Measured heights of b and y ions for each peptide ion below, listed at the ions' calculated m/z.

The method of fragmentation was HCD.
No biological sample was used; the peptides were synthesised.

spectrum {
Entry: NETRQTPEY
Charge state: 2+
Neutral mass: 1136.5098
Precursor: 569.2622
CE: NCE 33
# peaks
mz = 182.081 | rel = 62 | ion = y1;
mz = 244.093 | rel = 18 | ion = b2;
mz = 311.124 | rel = 5 | ion = y2;
mz = 365.678 | rel = 8 | ion = b6++;
mz = 408.177 | rel = 52 | ion = y3;
mz = 414.204 | rel = 3 | ion = b7++;
mz = 501.242 | rel = 11 | ion = b4;
mz = 509.224 | rel = 5 | ion = y4;
mz = 629.300 | rel = 17 | ion = b5;
mz = 730.348 | rel = 100 | ion = b6;
mz = 793.384 | rel = 8 | ion = y6;
mz = 894.432 | rel = 44 | ion = y7;
mz = 956.443 | rel = 52 | ion = b8;
mz = 1023.474 | rel = 5 | ion = y8
}

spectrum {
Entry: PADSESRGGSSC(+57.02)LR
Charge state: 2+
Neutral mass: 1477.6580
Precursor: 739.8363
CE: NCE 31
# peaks
mz = 175.119 | rel = 11 | ion = y1;
mz = 490.241 | rel = 22 | ion = y9++;
mz = 598.278 | rel = 100 | ion = y11++;
mz = 736.341 | rel = 11 | ion = y7
}

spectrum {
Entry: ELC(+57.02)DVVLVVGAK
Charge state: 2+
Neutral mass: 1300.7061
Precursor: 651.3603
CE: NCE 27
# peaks
mz = 147.113 | rel = 5 | ion = y1;
mz = 218.150 | rel = 2 | ion = y2;
mz = 243.134 | rel = 16 | ion = b2;
mz = 275.171 | rel = 23 | ion = y3;
mz = 374.240 | rel = 27 | ion = y4;
mz = 403.165 | rel = 7 | ion = b3;
mz = 473.308 | rel = 24 | ion = y5;
mz = 518.192 | rel = 5 | ion = b4;
mz = 530.297 | rel = 42 | ion = y10++;
mz = 586.392 | rel = 53 | ion = y6;
mz = 586.839 | rel = 5 | ion = y11++;
mz = 617.260 | rel = 6 | ion = b5;
mz = 685.461 | rel = 100 | ion = y7;
mz = 716.328 | rel = 4 | ion = b6;
mz = 784.529 | rel = 33 | ion = y8;
mz = 829.412 | rel = 3 | ion = b7;
mz = 899.556 | rel = 67 | ion = y9;
mz = 928.481 | rel = 2 | ion = b8;
mz = 1059.587 | rel = 64 | ion = y10;
mz = 1172.671 | rel = 3 | ion = y11
}

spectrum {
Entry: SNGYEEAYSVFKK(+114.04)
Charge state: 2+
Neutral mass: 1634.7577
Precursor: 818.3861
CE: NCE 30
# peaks
mz = 202.082 | rel = 37 | ion = b2;
mz = 259.104 | rel = 54 | ion = b3;
mz = 261.156 | rel = 44 | ion = y1;
mz = 389.251 | rel = 75 | ion = y2;
mz = 422.167 | rel = 17 | ion = b4;
mz = 536.319 | rel = 100 | ion = y3;
mz = 551.210 | rel = 12 | ion = b5;
mz = 635.388 | rel = 30 | ion = y4;
mz = 680.252 | rel = 7 | ion = b6;
mz = 717.849 | rel = 10 | ion = y11++;
mz = 722.420 | rel = 92 | ion = y5;
mz = 751.289 | rel = 14 | ion = b7;
mz = 774.870 | rel = 7 | ion = y12++;
mz = 885.483 | rel = 91 | ion = y6;
mz = 956.520 | rel = 90 | ion = y7;
mz = 1085.563 | rel = 78 | ion = y8;
mz = 1214.605 | rel = 64 | ion = y9;
mz = 1377.668 | rel = 5 | ion = y10;
mz = 1434.690 | rel = 16 | ion = y11
}

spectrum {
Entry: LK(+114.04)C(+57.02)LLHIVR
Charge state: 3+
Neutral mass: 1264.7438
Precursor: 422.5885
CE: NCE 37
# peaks
mz = 175.119 | rel = 47 | ion = y1;
mz = 262.669 | rel = 31 | ion = y4++;
mz = 274.187 | rel = 31 | ion = y2;
mz = 319.211 | rel = 7 | ion = y5++;
mz = 356.229 | rel = 4 | ion = b2;
mz = 375.753 | rel = 5 | ion = y6++;
mz = 387.271 | rel = 69 | ion = y3;
mz = 455.768 | rel = 23 | ion = y7++;
mz = 516.260 | rel = 8 | ion = b3;
mz = 524.330 | rel = 100 | ion = y4;
mz = 576.837 | rel = 2 | ion = y8++;
mz = 629.344 | rel = 3 | ion = b4;
mz = 637.414 | rel = 65 | ion = y5;
mz = 750.498 | rel = 45 | ion = y6;
mz = 910.529 | rel = 49 | ion = y7
}

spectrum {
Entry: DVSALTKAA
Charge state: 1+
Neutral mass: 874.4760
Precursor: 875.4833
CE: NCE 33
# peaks
mz = 215.103 | rel = 80 | ion = b2;
mz = 289.187 | rel = 87 | ion = y3;
mz = 302.135 | rel = 59 | ion = b3;
mz = 373.172 | rel = 100 | ion = b4;
mz = 390.235 | rel = 65 | ion = y4;
mz = 486.256 | rel = 63 | ion = b5;
mz = 503.319 | rel = 11 | ion = y5;
mz = 574.356 | rel = 9 | ion = y6;
mz = 587.304 | rel = 37 | ion = b6;
mz = 661.388 | rel = 9 | ion = y7;
mz = 760.456 | rel = 30 | ion = y8;
mz = 786.436 | rel = 65 | ion = b8
}

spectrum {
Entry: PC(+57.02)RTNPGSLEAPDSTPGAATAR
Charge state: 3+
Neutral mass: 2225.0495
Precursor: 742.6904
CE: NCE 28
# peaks
mz = 175.119 | rel = 2 | ion = y1;
mz = 258.091 | rel = 1 | ion = b2;
mz = 322.180 | rel = 14 | ion = y7++;
mz = 347.204 | rel = 2 | ion = y3;
mz = 372.704 | rel = 2 | ion = y8++;
mz = 392.182 | rel = 4 | ion = b7++;
mz = 414.192 | rel = 2 | ion = b3;
mz = 418.241 | rel = 3 | ion = y4;
mz = 435.698 | rel = 23 | ion = b8++;
mz = 489.278 | rel = 2 | ion = y5;
mz = 492.240 | rel = 16 | ion = b9++;
mz = 515.240 | rel = 1 | ion = b4;
mz = 522.259 | rel = 46 | ion = y11++;
mz = 546.299 | rel = 6 | ion = y6;
mz = 556.761 | rel = 58 | ion = b10++;
mz = 557.778 | rel = 13 | ion = y12++;
mz = 592.280 | rel = 53 | ion = b11++;
mz = 629.282 | rel = 18 | ion = b5;
mz = 640.806 | rel = 3 | ion = b12++;
mz = 643.352 | rel = 82 | ion = y7;
mz = 698.320 | rel = 5 | ion = b13++;
mz = 741.836 | rel = 5 | ion = b14++;
mz = 744.400 | rel = 10 | ion = y8;
mz = 783.357 | rel = 11 | ion = b7;
mz = 792.360 | rel = 4 | ion = b15++;
mz = 799.394 | rel = 3 | ion = y17++;
mz = 831.432 | rel = 23 | ion = y9;
mz = 870.389 | rel = 14 | ion = b8;
mz = 946.459 | rel = 13 | ion = y10;
mz = 983.473 | rel = 9 | ion = b9;
mz = 1026.476 | rel = 1 | ion = b21++;
mz = 1043.512 | rel = 100 | ion = y11;
mz = 1112.515 | rel = 25 | ion = b10;
mz = 1114.549 | rel = 19 | ion = y12;
mz = 1183.552 | rel = 44 | ion = b11;
mz = 1243.591 | rel = 8 | ion = y13;
mz = 1356.675 | rel = 1 | ion = y14;
mz = 1583.712 | rel = 2 | ion = b15
}